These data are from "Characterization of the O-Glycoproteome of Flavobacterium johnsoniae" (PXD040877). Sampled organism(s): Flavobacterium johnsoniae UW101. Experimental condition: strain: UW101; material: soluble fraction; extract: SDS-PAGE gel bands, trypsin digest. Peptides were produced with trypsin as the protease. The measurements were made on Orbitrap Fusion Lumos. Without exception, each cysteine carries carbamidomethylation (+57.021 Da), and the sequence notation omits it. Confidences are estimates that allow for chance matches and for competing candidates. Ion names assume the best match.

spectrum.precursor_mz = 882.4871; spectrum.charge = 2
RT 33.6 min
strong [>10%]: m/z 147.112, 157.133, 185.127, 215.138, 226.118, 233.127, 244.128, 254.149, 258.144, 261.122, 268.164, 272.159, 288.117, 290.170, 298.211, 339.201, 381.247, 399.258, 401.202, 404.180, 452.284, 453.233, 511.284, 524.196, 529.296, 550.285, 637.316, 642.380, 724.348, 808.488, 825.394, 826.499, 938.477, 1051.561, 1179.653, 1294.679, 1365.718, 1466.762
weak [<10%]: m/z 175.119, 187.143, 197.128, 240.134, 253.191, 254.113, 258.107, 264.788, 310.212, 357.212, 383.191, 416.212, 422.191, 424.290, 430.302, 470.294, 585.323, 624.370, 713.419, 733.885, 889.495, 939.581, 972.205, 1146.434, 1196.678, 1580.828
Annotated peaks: 147.112 -> y1, 290.170 -> y2, 453.233 -> y3, 550.285 -> y4, 637.316 -> y5, 724.348 -> y6, 825.394 -> y7, 938.477 -> y8, 1051.561 -> y9, 1179.653 -> y10, 1294.679 -> y11, 1365.718 -> y12, 1466.762 -> y13, 733.885 -> y13 2+, 185.127 -> b2, 298.211 -> b3, 399.258 -> b4, 470.294 -> b5, 585.323 -> b6, 713.419 -> b7, 826.499 -> b8, 939.581 -> b9, 272.159 -> y2-H2O, 381.247 -> b4-H2O, 452.284 -> b5-H2O, 808.488 -> b8-H2O, 1196.678 -> b12-H2O, 157.133 -> a2, 187.143 -> internal-LT-CO, 197.128 -> internal-LT-H2O, 215.138 -> internal-LT, 233.127 -> internal-PY-CO, 244.128 -> internal-DK, 261.122 -> internal-PY, 288.117 -> internal-TAD, 357.212 -> internal-DKI, 401.202 -> internal-LTAD, 404.180 -> internal-PYE(+14.02), 416.212 -> internal-TADK
Matches:
- ALLTADKIITSSPYE(+14.02)K (high)
PTMs: methylation on E15
Monoisotopic mass: 1762.9717 Da
Precursor mass error: -6.8 ppm
Share of listed intensity explained: 79%
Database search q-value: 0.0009
Precursor neutral mass: 1762.960 Da
Residues the ladder does not order: A1-L2